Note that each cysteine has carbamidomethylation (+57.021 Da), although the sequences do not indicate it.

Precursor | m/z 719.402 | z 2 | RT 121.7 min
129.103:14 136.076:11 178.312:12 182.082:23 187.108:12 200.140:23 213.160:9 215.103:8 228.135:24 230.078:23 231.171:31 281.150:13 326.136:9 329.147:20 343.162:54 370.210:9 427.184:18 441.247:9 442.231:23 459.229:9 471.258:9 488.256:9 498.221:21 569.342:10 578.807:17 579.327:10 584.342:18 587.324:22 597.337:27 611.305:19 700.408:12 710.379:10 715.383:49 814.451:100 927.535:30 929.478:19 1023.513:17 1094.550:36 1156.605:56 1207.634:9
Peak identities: 1094.550: b13 | 231.171: y2 | 597.337: b8 | 1023.513: b12 | 579.327: b8-H2O | 569.342: a8 | 1207.634: b14 | 370.210: b5 | 441.247: b6 | 213.160: y2-H2O
Potential peptides:
1) GLAGAAGVPAEEAIVL (high)
PTMs: none; Molecular formula: C64H108N16O21; Bond coverage: 6 of 15; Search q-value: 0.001; Protein match: FRAS1-related extracellular matrix protein 2 (FREM2, Q5SZK8); Protein positions: 59-74; Organism: Homo sapiens; Order not shown by the fragments: G1-A5, G7-V8, P9-E12, V15-L16

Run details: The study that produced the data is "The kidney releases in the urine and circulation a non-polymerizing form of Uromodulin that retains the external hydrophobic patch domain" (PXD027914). Organism of origin: Homo sapiens. Conditions of this sample: method: Orbitrap Fusion Lumos, chymotrypsin digest, EThcD. Digested with chymotrypsin. Fragment ions were generated by HCD.